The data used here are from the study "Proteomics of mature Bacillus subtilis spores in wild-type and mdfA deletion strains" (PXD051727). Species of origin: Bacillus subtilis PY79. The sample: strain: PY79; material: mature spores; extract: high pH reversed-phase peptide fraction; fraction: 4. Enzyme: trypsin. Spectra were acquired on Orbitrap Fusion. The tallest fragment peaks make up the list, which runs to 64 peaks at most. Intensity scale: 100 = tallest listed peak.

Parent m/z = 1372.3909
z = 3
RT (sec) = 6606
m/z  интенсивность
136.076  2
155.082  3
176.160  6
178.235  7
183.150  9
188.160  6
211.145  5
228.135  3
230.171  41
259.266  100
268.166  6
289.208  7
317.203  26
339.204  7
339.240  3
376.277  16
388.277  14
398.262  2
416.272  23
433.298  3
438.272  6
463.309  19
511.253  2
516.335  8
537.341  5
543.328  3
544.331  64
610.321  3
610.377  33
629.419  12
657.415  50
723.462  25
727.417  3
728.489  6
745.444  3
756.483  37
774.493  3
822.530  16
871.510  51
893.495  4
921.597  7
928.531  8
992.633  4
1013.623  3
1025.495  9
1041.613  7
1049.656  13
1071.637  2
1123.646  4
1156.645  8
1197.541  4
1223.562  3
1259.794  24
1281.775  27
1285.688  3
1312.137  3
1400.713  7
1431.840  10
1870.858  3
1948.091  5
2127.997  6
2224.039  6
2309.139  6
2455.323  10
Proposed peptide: (tmt)-SVQLVNGIDEDM(ox)NSYTVGPIVANGDPIGAVVIFSK(tmt) and a sodium ion in place of a proton (+21.982 Da), position not fixed by the fragments (0.90)
Protein match: Stage V sporulation protein T (spoVT, P37554)
Protein's organism: Bacillus subtilis
Observed mass: 4114.151 Da
Peak identities: b3 = 544.331, b4 = 657.415, intact tag = 230.171, b5 = 756.483, y3 = 610.377, b1 = 317.203, y4 = 723.462, y10 = 1259.794, b2 = 416.272, y2 = 463.309, y1 = 376.277, y5 = 822.530, a2 = 388.277, y8 = 1049.656, a4 = 629.419, int PI-CO = 183.150, a3 = 516.335, int PIGA = 339.204, y6 = 921.597, a1 = 289.208, int PIGAV = 438.272, a5 = 728.489, int GPI = 268.166, int PIGAVV = 537.341, int PI = 211.145, y7 = 992.633, int VQ = 228.135, int GP = 155.082, y12++ = 727.417, b2-H2O = 398.262, imm Y = 136.076